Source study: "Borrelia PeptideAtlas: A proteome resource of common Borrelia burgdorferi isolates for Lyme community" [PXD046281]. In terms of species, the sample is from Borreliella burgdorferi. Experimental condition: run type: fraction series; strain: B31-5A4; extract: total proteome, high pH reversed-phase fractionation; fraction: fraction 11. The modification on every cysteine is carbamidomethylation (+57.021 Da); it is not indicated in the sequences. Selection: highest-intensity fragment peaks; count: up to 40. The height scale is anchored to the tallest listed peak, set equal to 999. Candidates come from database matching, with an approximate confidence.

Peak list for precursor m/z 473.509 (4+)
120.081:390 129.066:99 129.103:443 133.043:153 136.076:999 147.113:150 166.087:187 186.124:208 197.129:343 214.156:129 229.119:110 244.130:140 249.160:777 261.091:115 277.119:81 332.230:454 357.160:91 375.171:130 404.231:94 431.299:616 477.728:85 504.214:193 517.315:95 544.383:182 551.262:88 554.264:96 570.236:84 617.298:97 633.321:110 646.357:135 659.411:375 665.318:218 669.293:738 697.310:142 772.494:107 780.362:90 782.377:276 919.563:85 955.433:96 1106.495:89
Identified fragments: no assignments
Best hit: unidentified